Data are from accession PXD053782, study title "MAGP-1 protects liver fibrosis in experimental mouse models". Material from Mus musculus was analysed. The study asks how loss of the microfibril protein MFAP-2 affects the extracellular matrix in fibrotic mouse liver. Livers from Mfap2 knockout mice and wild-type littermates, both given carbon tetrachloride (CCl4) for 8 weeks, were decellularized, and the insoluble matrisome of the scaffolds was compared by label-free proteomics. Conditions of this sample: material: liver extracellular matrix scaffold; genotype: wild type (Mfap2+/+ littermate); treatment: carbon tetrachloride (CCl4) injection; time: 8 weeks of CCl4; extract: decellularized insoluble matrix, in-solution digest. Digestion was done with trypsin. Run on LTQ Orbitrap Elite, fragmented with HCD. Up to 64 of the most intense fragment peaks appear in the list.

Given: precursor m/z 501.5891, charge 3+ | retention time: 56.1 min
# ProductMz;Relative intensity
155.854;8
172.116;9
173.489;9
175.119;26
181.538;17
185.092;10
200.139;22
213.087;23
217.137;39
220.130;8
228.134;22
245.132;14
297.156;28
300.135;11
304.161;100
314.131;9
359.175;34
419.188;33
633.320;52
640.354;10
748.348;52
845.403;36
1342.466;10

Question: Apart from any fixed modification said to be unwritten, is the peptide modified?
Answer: No, there is none to report.

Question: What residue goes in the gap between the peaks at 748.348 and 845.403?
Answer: The gap is 97.055, which matches proline (P), residue mass 97.053.

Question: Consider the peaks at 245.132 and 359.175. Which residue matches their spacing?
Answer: Difference 114.043, in line with asparagine (N) (residue mass 114.043).

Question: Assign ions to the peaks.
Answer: y1 175.119, PD-CO internal 185.092, IN-CO internal 200.139, PD internal 213.087, a2 217.137, IN internal 228.134, b2 245.132, y2 304.161, b3 359.175, y3 419.188, y5 633.320, b6-H2O 640.354, y6 748.348, y7 845.403

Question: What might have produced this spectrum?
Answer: MINLSVPDTIDER
Match confidence: confident

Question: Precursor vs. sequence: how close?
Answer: The computed m/z is 501.5888; the error is therefore +0.5 ppm.

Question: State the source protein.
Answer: Plastin-2 (Lcp1, Q61233), residues 166 to 178; it is shared, with other genes numbering 1.

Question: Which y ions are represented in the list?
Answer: y1, y2, y3, y5, y6 and y7.